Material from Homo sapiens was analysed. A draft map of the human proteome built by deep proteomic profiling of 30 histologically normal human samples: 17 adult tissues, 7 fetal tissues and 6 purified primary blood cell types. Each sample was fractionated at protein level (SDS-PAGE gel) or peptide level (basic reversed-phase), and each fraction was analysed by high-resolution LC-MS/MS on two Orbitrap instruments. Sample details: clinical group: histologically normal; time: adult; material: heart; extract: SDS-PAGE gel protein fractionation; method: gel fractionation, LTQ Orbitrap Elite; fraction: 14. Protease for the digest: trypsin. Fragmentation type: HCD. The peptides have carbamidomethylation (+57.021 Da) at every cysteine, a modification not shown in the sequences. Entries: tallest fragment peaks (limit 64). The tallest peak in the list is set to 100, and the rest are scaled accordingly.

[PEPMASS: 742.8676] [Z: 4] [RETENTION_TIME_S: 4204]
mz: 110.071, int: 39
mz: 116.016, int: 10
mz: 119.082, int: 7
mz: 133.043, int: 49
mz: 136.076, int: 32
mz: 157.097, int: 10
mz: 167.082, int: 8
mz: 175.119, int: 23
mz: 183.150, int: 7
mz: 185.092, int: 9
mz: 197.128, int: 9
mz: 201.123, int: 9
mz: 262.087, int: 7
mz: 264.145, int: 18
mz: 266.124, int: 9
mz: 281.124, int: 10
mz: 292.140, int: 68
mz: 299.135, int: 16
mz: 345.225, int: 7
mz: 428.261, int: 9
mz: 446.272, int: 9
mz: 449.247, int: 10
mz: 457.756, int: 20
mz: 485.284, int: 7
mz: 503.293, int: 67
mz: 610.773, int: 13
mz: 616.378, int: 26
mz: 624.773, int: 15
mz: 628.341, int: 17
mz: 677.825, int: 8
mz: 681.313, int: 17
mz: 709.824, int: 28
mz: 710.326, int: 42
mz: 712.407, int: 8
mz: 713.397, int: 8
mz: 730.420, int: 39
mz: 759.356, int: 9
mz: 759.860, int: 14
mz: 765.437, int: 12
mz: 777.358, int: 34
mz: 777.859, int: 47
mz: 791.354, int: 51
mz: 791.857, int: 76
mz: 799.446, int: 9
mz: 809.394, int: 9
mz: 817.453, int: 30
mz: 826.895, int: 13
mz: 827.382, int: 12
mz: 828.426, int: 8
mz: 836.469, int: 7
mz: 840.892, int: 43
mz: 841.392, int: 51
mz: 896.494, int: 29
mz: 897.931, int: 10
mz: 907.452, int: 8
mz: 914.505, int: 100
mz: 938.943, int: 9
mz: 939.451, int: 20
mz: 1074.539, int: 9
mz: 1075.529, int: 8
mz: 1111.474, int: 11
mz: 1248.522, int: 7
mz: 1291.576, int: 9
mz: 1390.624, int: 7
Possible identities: {"[Acetyl]-AGHPFMWNQHLGYVLTCPSNLGTGLR": "secure"}
Modified residues: acetylation on the N-terminus
Molecular formula: C133H198N38O36S2
Calculated monoisotopic mass: 2967.4272 Da
Share of listed intensity explained: 77%
Bonds covered: 15 of 25
Protein: Creatine kinase M-type (CKM, P06732)
Protein's organism: Homo sapiens
Neutral mass: 2967.441 Da
Residues whose order the peaks leave open: A1-Q9, L15-T16, G24-L25
Peak labels: y9 (914.51), b13^2 13C (791.86), GHP internal (292.14), y5 (503.29), b14^2 13C (841.39), b13^2 (791.35), imm(C(cam)) (133.04), b14^2 (840.89), b12^2 13C (710.33), y7 (730.42), imm(H) (110.07), imm(Y) (136.08), y8 (817.45), y9-18 (896.49), b12^2 (709.82), y6 (616.38), y1 (175.12), b16-17^2 (939.45), y9^2 (457.76), b11^2 (681.31), PSN internal (299.14), b10^2 (624.77), b9 (1111.47), y9-17^2 (449.25), PSN-18 internal (281.12), PS-28 internal (157.10), y4-18 (428.26), PS internal (185.09), y4 (446.27), b16-18^2 (938.94), y8-18 (799.45), y10 (1074.54), QH internal (266.12), y7-18 (712.41), PS-18 internal (167.08), y7-17 (713.40), TC internal (262.09), y5-18 (485.28), y3 (345.23)